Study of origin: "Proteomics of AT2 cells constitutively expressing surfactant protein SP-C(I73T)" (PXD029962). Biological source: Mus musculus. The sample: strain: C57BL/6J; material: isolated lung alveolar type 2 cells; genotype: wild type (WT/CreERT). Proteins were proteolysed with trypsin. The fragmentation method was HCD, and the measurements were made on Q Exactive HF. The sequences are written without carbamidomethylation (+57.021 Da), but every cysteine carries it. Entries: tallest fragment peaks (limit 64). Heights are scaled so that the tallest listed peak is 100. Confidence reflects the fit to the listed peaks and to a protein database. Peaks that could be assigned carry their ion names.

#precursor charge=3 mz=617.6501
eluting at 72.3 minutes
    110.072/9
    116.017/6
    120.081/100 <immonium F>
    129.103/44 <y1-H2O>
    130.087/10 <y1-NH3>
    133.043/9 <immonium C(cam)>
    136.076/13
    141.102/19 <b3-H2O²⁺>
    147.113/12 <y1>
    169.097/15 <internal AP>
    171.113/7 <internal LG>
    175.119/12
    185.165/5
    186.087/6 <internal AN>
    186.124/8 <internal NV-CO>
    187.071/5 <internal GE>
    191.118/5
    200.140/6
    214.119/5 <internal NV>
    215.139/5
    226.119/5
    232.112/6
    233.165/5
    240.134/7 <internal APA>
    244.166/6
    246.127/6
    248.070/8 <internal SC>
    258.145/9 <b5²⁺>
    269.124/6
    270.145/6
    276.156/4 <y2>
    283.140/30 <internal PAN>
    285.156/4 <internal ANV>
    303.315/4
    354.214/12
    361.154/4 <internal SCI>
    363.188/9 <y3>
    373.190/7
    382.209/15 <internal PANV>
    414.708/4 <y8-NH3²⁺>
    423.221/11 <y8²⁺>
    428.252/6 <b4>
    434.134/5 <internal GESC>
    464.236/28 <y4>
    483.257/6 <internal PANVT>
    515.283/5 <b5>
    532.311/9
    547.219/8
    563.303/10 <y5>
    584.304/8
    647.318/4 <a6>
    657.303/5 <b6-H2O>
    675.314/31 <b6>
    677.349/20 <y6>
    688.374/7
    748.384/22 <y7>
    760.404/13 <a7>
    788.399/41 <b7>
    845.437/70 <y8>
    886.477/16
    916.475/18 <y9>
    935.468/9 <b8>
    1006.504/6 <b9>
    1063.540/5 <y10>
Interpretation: KLGESCIFAPANVTSEK
Posterior probability: 0.99
Chemical formula: C80H131N21O27S
Theoretical neutral mass: 1849.9244 Da
Matched intensity: 79%
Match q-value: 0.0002
Protein match: 3-hydroxyacyl-CoA dehydrogenase type-2 (Hsd17b10, O08756)
Species: Mus musculus